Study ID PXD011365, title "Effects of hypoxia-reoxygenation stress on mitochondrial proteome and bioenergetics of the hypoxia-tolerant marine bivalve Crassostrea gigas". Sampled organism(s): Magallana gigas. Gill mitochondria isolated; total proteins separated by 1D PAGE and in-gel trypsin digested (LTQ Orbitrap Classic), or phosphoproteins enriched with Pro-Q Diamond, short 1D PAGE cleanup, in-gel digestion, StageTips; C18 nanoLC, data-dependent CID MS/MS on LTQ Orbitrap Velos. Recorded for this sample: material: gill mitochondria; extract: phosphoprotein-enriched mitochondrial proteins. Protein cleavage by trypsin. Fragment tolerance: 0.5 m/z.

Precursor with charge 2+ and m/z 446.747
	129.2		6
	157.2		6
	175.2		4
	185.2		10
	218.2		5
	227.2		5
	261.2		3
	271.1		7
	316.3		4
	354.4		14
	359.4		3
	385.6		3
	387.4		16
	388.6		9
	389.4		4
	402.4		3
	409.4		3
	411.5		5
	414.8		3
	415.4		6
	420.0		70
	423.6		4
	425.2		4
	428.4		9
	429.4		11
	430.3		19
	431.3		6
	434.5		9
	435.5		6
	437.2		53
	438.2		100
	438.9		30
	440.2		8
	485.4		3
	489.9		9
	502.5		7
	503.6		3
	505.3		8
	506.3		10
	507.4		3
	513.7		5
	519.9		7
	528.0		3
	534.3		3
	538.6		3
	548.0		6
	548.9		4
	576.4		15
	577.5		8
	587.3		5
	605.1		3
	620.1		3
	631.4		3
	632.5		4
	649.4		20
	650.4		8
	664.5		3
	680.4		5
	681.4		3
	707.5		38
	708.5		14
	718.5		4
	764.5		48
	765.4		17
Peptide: KDFDVIR (99%)
Theoretical neutral mass: 891.4814 Da | Explained intensity: 37% | Cleavages seen: 5 of 6 | Observed mass: 891.479 Da | Order not shown by the fragments: V5-I6
Matched peaks:
438.2 p-H2O²⁺
764.5 y6
649.4 y5
765.4 y6 iso1
387.4 y3
506.3 b4
650.4 y5 iso1
502.5 y4
157.2 y1-H2O
587.3 b5-H2O
227.2 b2-NH3
175.2 y1
718.5 b6
632.5 y5-NH3
507.4 b4 iso1
631.4 y5-H2O
485.4 y4-NH3
503.6 y4 iso1